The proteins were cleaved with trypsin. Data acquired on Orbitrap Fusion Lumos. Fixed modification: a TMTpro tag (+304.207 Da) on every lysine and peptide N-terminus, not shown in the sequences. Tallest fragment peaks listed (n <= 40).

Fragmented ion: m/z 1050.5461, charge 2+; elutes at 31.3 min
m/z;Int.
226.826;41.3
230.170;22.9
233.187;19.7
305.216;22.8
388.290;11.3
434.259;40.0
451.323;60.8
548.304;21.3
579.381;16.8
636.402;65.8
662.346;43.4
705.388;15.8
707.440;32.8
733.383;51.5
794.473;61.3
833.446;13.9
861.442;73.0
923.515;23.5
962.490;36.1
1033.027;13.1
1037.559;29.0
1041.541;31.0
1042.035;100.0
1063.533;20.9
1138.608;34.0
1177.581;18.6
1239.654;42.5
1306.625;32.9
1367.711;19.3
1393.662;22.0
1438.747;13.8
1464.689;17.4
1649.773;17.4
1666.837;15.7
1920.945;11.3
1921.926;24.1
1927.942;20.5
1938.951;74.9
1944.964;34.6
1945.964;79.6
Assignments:
- cleaved tag, 305.216
- b(1), 434.259
- y(1), 451.323
- b(2), 548.304
- y(2), 579.381
- y(3), 636.402
- b(3), 662.346
- a(4), 705.388
- y(4), 707.440
- b(4), 733.383
- y(5), 794.473
- a(5), 833.446
- b(5), 861.442
- y(6), 923.515
- b(6), 962.490
- y(7), 1037.559
- parent-H2O²⁺, 1041.541
- parent-NH3²⁺, 1042.035
- b(7), 1063.533
- y(8), 1138.608
- b(8), 1177.581
- y(9), 1239.654
- b(9), 1306.625
- y(10), 1367.711
- b(10), 1393.662
- y(11), 1438.747
- b(11), 1464.689
- b(13), 1649.773
- y(13), 1666.837
ID: ENNAQTTNESAGQK [99%]
Modified residues: only the fixed ones | Calculated mass: 2099.0740 Da | Precursor error: +1.7 ppm | Share of listed intensity explained: 74% | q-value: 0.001 | Observed mass: 2099.078 Da | Cleavage: one end was not made by the enzyme | Stretches of unproven order: none